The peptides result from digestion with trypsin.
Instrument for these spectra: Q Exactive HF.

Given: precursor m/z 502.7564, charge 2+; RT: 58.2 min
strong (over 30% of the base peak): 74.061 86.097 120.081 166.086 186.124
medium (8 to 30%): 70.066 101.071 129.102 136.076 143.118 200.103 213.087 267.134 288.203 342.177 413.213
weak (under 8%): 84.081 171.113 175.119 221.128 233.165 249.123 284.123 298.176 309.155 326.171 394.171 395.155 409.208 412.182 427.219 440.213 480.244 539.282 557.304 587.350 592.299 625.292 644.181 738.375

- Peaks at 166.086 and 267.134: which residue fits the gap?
  The difference is 101.048, which corresponds to threonine (T), residue mass 101.048.

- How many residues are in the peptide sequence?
  The peptide has 9 residues.

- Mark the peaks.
  86.097 imm. L/I; 120.081 imm. F; 166.086 y1; 74.061 imm. T; 186.124 a2; 267.134 y2; 70.066 imm. P; 342.177 b3; 101.071 imm. Q; 413.213 b4; 213.087 int(PD); 200.103 int(QA); 326.171 int(PDI); 427.219 int(PDIT); 249.123 y2-18; 284.123 int(APD); 412.182 int(QAPD); 625.292 b6; 738.375 b7; 592.299 y5

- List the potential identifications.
  NVQAPDITF
Certainty: confident
Next best: nothing close

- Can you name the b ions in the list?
  b3, b4, b6 and b7.